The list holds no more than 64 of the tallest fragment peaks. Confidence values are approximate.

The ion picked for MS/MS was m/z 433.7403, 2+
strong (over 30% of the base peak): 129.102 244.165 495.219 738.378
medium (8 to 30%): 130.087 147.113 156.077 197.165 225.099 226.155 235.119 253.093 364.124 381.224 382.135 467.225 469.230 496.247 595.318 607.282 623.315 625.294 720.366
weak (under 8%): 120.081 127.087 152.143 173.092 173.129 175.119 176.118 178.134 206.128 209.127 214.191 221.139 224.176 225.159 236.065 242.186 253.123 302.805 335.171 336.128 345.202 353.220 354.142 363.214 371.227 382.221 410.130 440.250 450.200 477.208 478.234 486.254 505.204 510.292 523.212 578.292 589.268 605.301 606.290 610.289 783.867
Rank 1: LTVGDHPK
Probability: 0.90
Also possible: n/a
Modified residues: none
Formula: C38H63N11O12
Theoretical neutral mass: 865.4658 Da
Bonds covered: 4 of 7
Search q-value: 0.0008
Observed mass: 865.466 Da
Peak assignments: 129.102: y1-H2O | 130.087: y1-NH3 | 147.113: y1 | 226.155: y2-H2O | 244.165: y2 | 353.220: b4-H2O | 363.214: y3-H2O | 371.227: b4 | 381.224: y3 | 478.234: y4-H2O | 486.254: b5 | 496.247: y4 | 595.318: a6 | 605.301: b6-H2O | 623.315: b6 | 720.366: b7

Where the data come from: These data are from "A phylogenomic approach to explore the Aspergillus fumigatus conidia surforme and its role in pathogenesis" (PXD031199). Experimental condition: material: conidial surface peptides (trypsin shaving); medium: potato dextrose agar. Proteolytic enzyme: trypsin. Instrument of acquisition: Q Exactive HF.